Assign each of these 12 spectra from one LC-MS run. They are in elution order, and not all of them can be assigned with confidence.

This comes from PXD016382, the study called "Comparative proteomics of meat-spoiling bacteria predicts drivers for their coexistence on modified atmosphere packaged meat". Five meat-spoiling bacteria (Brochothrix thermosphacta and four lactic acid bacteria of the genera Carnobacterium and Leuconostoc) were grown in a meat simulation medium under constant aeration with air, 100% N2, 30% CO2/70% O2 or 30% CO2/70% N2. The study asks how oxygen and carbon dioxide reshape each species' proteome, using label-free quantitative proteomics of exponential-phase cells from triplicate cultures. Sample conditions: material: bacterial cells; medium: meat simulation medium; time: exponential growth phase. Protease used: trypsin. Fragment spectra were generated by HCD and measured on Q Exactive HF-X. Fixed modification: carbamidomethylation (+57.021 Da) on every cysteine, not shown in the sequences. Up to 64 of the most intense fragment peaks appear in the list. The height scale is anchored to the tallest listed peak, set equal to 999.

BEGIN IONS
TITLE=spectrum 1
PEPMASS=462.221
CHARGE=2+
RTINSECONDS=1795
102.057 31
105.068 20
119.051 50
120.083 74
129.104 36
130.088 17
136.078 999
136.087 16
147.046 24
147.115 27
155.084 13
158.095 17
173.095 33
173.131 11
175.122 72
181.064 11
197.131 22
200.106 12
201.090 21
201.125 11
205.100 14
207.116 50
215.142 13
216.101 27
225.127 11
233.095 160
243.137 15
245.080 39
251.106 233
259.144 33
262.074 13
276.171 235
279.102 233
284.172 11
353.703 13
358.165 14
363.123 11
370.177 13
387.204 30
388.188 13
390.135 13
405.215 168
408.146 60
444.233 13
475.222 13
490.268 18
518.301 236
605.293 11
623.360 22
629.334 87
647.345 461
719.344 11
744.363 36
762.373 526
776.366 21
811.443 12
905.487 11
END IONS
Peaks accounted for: y1 +R (175.122), y4 +SID (490.268), y5 +N[Deamidated] (605.293), y6 +N (719.344), y7 +G (776.366), b2 +FG (205.100), y1-NH3 (158.095), imm. F (120.083)
Hits:
#1 FGNN[Deamidated]SIDR (0.80)
#2 FGN[Deamidated]NSIDR (0.05)
These differ only in where the modification sits.

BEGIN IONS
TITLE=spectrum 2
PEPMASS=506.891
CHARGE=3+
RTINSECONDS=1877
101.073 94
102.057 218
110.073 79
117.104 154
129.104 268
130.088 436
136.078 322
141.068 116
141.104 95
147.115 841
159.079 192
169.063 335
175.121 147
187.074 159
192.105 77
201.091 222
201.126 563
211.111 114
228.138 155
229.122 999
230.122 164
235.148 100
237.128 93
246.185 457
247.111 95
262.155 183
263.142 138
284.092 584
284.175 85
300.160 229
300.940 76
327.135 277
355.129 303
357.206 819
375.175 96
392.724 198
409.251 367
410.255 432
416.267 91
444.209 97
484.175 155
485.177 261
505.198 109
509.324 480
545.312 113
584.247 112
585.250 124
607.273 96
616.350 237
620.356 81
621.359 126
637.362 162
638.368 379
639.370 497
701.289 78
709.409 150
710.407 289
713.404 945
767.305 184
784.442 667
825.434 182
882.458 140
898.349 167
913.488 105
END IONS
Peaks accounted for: y1 +K (147.115), y2 +H (284.175), y3 +C (444.209), y4 +Y (607.273), y5 +C (767.305), y6 +M (898.349), b2 +VQ (228.138), y1-H2O (129.104), y1-NH3 (130.088), y7-NH3++ (505.198), y10-NH3++ (701.289), b2-NH3 (211.111), imm. Q (101.073), imm. H (110.073), imm. Y (136.078)
Hits:
#1 VQYTQMCYCHK isolated at M+1 (0.99)
Mods: only the fixed ones

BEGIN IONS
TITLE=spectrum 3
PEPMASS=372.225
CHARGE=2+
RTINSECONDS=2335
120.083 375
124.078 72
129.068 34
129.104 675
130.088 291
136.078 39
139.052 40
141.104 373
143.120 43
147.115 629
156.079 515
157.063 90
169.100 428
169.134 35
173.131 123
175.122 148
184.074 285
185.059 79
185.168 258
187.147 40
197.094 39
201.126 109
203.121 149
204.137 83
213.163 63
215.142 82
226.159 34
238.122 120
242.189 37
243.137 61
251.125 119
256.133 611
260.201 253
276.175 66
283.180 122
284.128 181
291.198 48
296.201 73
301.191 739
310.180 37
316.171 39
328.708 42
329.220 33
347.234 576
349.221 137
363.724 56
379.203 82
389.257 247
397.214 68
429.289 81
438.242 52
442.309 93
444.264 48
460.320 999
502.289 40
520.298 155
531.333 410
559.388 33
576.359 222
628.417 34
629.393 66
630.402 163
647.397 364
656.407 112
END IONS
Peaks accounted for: y1 +K (147.115), y2 +I (260.201), y3 +S (347.234), y4 +I (460.320), y5 +V (559.388), b2 +D[Dehydrated]S (185.059), b3 +V (284.128), b4 +I (397.214), y1-H2O (129.104), y1-NH3 (130.088), y2-H2O (242.189), y3-H2O (329.220), y4-H2O (442.309), y6-H2O (628.417), y6-NH3 (629.393), b4-H2O (379.203), a2 (157.063), a3 (256.133)
Hits:
#1 D[Dehydrated]SVISIK (0.50)
#2 DS[Dehydrated]VISIK (0.35)
These differ only in where the modification sits.

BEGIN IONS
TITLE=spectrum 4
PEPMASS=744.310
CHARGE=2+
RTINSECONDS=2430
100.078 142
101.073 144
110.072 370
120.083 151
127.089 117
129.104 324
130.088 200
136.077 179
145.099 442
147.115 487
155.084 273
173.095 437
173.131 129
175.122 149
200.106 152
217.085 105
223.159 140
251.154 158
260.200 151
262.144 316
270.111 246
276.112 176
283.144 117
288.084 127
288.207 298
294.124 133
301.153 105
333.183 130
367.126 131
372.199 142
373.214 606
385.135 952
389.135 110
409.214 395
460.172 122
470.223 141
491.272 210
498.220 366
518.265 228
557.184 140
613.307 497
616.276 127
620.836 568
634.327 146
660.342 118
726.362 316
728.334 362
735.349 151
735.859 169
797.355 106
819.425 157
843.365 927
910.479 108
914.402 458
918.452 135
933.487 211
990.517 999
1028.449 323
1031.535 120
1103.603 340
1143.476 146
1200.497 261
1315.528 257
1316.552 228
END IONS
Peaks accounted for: y1 +K (147.115), y2 +D (262.144), y3 +F (409.214), y5 +GF (613.307), y6 +D (728.334), y7 +N[Deamidated] (843.365), y8 +A (914.402), y9 +N (1028.449), y10 +D (1143.476), y11 +G (1200.497), y12 +D (1315.528), b2 +AT (173.095), b5 +DGD (460.172), y1-H2O (129.104), y1-NH3 (130.088), b2-H2O (155.084), b3-H2O (270.111), a2 (145.099), int. TDGD (389.135), imm. F (120.083)
Hits:
#1 ATDGDNAN[Deamidated]DGFFDK (0.99)
Mods: deamidation on N8

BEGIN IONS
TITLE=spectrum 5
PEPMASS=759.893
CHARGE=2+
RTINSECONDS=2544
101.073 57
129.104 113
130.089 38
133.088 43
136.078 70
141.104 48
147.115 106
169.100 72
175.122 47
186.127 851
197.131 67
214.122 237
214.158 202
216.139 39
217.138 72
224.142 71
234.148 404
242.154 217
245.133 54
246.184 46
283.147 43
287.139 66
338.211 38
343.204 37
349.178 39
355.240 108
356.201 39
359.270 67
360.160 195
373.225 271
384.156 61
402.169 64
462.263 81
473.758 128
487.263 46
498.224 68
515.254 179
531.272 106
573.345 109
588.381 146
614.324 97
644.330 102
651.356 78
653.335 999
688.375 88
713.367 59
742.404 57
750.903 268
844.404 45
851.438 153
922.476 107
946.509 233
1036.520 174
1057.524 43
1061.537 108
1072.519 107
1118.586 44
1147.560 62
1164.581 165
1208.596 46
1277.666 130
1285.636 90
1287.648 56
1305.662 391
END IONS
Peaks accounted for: y1 +K (147.115), y2 +S (234.148), y3 +D (349.178), y4 +L (462.263), y8 (946.509), y8++ (473.758), y9 +N[Deamidated] (1061.537), y9++ (531.272), y11 +PF (1305.662), y11++ (653.335), b2 +NV (214.122), b9 (1057.524), b11 +LD (1285.636), y1-H2O (129.104), y1-NH3 (130.089), y2-H2O (216.139), y11-H2O (1287.648), y11-H2O++ (644.330), a2 (186.127), int. VP (197.131), int. PF-CO (217.138), int. PF (245.133), int. PFN[Deamidated] (360.160)
Hits:
#1 NVPFN[Deamidated]NRVDLDSK (0.99)
Mods: deamidation on N5

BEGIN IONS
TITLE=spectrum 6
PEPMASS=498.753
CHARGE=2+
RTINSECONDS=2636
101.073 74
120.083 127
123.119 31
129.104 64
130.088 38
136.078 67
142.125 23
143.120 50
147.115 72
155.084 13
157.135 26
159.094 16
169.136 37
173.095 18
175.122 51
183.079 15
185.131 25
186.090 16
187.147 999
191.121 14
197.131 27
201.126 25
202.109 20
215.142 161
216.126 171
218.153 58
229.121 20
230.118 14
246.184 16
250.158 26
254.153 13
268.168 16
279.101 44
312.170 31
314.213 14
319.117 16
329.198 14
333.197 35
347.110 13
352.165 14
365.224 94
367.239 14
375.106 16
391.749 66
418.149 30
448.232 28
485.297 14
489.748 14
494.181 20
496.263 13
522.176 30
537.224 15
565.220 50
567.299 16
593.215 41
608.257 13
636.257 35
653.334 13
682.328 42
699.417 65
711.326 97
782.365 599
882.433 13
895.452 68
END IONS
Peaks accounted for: y1 +K (147.115), y2 +W (333.197), y3 +Y (496.263), y4 +A (567.299), y5 +D (682.328), y1-H2O (129.104), y1-NH3 (130.088), b2-H2O (183.079), a2 (173.095), imm. Y (136.078), imm. W (159.094)
Hits:
#1 EAIDAYWK isolated at M+1 (0.90)
Mods: none

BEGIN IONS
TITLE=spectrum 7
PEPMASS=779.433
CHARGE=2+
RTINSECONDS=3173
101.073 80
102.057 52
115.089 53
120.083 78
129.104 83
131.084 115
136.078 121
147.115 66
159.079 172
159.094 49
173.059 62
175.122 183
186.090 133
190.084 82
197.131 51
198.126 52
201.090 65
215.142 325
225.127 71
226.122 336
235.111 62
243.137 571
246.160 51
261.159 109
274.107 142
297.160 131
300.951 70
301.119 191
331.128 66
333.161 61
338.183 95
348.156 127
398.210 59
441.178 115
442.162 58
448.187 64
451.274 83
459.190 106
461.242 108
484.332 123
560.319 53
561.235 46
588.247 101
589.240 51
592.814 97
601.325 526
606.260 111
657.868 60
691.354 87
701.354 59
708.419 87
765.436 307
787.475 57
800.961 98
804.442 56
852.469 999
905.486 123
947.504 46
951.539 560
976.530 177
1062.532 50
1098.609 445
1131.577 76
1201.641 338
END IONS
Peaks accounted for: y1 +K (147.115), y2 +N (261.159), y4 +AE (461.242), y6 +MV (691.354), y7 +I (804.442), y8 +T (905.486), y9 +A (976.530), y11 +PQ (1201.641), y11++ (601.325), y12++ +L (657.868), b2 +EL (243.137), y1-H2O (129.104), y11-NH3++ (592.814), b2-H2O (225.127), a1 (102.057), a2 (215.142), int. PQA (297.160), int. PQAT (398.210), imm. Q (101.073)
Hits:
#1 ELLPQATIMVAENK isolated at M+1 (0.99)
Mods: none

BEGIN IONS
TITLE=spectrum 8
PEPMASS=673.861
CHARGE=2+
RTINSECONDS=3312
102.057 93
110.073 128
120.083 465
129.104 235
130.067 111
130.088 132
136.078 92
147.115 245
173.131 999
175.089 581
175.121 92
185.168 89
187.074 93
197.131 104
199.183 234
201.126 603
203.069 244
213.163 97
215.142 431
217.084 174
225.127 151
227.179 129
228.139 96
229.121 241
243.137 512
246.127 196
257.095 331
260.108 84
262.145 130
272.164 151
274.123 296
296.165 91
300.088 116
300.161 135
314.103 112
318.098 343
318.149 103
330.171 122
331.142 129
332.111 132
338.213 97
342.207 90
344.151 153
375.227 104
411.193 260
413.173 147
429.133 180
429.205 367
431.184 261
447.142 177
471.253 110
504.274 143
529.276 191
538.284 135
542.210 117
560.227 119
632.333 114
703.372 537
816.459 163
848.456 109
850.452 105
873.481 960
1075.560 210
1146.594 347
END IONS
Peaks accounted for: y1 +K (147.115), y2 +D (262.145), y3 +L (375.227), y4 +E (504.274), y5 +Q (632.333), y6 +A (703.372), y7 +I (816.459), y8 +G (873.481), y9 +W[Oxidation] (1075.560), y9++ (538.284), y10 +A (1146.594), b2 +SI (201.126), b3 +A (272.164), y1-H2O (129.104), y1-NH3 (130.088), y9-H2O++ (529.276), a2 (173.131), int. AW[Oxidation]G (331.142), imm. E (102.057)
Hits:
#1 SIAW[Oxidation]GIAQELDK (0.90)
Mods: oxidation on W4

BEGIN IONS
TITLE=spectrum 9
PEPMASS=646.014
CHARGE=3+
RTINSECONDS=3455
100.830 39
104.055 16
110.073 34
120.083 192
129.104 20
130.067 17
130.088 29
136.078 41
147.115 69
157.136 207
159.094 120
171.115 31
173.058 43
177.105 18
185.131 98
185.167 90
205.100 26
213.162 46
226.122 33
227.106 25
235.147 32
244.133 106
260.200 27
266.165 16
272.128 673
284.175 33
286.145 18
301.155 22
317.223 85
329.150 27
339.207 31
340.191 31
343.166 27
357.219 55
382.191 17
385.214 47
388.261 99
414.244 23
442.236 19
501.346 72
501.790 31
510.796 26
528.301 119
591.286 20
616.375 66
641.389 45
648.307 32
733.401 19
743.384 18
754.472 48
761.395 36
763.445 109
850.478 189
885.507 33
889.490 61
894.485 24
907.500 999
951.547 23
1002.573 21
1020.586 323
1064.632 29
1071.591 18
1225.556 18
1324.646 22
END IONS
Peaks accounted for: y1 +K (147.115), y2 +I (260.200), y8 (951.547), y9 +L (1064.632), y16++ (894.485), b2 +FG (205.100), y1-H2O (129.104), y1-NH3 (130.088), y5-NH3 (616.375), a2 (177.105), imm. H (110.073), imm. F (120.083), imm. Y (136.078)
Hits:
#1 FGTDAEHILFNGPYIIK isolated at M+1 (0.75)

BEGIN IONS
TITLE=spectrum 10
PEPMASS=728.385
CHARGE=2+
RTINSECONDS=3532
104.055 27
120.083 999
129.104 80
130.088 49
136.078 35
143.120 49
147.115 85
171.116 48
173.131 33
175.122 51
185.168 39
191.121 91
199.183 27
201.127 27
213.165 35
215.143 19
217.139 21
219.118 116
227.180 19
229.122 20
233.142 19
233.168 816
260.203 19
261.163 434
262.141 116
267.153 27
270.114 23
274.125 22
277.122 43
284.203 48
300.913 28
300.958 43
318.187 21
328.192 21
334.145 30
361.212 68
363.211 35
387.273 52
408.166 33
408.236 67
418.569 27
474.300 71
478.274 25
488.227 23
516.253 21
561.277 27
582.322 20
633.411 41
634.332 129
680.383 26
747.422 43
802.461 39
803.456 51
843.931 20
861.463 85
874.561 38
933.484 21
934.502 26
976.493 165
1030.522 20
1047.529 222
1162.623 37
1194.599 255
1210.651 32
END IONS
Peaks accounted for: y1 +K (147.115), y2 +D (262.141), y3 +V (361.212), y4 +L (474.300), y5 +C (634.332), y6 +L (747.422), y7 +N (861.463), y8 +D (976.493), y9 +A (1047.529), y10 +F (1194.599), b2 +FL (261.163), b3 +F (408.236), y1-H2O (129.104), y1-NH3 (130.088), a2 (233.168), int. LV-CO (185.168), int. FA-CO (191.121), int. LV (213.165), int. FA (219.118), int. LC (274.125), int. LVD (328.192), int. FAD (334.145), int. CLVD (488.227), imm. F (120.083)
Hits:
#1 FLFADNLCLVDK isolated at M+1 (0.99)
Mods: only the fixed ones

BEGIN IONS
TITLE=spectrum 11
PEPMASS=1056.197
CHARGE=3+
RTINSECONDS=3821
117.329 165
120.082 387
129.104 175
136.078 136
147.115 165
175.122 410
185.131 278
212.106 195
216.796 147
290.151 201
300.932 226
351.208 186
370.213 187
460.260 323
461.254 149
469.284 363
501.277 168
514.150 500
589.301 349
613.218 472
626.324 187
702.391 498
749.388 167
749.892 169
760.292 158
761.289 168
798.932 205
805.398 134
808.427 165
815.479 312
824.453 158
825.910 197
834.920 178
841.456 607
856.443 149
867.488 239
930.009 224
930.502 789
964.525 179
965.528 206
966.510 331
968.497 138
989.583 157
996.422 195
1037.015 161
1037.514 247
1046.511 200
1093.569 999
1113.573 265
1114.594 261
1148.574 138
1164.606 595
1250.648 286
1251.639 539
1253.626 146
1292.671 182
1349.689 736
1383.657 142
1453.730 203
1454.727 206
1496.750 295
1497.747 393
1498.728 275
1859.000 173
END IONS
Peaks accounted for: y1 +R (175.122), y2 +D (290.151), y4 +AV (460.260), y5 +E (589.301), y6 +I (702.391), y7 +I (815.479), y8 +D (930.502), y10 +AY (1164.606), y11 +Q (1292.671), y12 +G (1349.689), y13 +F (1496.750), y15++ +NT (856.443), b2 +IA (185.131), b8 (867.488), b9 +P (964.525), b10 +E (1093.569), b11 +C (1253.626), b13 +TV (1453.730), b15++ +NT (834.920), b15-H2O++ (825.910), imm. F (120.082), imm. Y (136.078), b9 M+1 (965.528), b13 M+1 (1454.727), y13 M+1 (1497.747)
Hits:
#1 IALEFVGHPECTVNTFGQAYDIIEAVDR isolated at M+2 (0.85)
#2 IALEFVGHPECTVN[Deamidated]TFGQAYDIIEAVDR isolated at M+1 (0.10)
The 1 Da shift has two readings: isotope or deamidation.
Mods: only the fixed ones

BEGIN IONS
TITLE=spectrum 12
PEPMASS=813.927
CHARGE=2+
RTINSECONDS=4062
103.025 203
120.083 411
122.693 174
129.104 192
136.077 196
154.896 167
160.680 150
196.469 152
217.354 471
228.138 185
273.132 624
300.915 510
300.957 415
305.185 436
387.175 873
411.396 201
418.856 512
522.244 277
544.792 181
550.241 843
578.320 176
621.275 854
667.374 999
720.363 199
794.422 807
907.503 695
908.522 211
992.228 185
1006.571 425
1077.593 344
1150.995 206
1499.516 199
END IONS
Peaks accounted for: y3 +TGK (305.185), y8 (794.422), y9 +I (907.503), y10 +V (1006.571), b2 +[Formyl]-MI (273.132), b3 +N (387.175), b4 +Y (550.241), b5 +A (621.275), y1-H2O (129.104), y7-NH3 (720.363), a4 (522.244), int. IN (228.138), imm. Y (136.077)
Hits:
#1 [Formyl]-MINYAVIGTSMITGK (0.90)
Mods: formylation on the N-terminus